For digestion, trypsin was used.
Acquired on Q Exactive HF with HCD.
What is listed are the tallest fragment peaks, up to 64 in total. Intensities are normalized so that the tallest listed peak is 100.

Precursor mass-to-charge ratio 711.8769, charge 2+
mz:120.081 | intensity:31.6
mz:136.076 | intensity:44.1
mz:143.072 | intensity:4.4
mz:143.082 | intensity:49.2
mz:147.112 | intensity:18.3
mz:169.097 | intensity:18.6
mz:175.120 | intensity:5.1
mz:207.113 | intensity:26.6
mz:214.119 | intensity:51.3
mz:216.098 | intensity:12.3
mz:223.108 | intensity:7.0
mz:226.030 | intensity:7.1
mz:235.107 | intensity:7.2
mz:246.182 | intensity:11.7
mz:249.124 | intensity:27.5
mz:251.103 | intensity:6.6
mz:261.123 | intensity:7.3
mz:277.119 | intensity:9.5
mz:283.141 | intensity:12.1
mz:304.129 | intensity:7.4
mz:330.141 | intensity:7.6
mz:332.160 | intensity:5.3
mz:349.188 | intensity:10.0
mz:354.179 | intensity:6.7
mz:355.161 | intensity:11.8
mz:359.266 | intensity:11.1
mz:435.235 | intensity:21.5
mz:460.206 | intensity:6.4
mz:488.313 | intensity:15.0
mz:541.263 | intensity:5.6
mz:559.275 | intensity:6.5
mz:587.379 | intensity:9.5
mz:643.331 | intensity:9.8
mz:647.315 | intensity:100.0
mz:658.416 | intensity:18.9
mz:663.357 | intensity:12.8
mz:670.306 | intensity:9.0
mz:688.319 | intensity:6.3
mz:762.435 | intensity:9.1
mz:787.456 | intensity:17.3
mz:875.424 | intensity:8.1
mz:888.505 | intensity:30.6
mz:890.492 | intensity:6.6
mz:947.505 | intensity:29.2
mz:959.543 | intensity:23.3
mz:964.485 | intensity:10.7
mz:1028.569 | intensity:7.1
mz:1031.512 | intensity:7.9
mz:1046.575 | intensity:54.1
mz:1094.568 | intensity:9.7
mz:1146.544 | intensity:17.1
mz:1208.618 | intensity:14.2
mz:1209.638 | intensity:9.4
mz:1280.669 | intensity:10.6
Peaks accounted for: 1046.575 = y10+, 214.119 = b3+, 143.082 = b2+, 136.076 = imm. Y, 888.505 = y8+, 207.113 = internal AY-CO, 959.543 = y9+, 658.416 = y6+, 147.112 = y1+, 787.456 = y7+, 488.313 = y4+, 246.182 = y2+, 359.266 = y3+, 1280.669 = y12+, 587.379 = y5+, 1209.638 = y11+, 235.107 = internal AY, 1028.569 = y10-H2O+, 223.108 = internal YS-CO, 251.103 = internal YS
Assignment: AAAYSATEAVELVK (prob. 99%)
Modifications: none
Calculated mass: 1421.7402 Da
Mass error: -0.7 ppm
Cleavages seen: 12 of 13
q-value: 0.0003
Order not shown by the fragments: none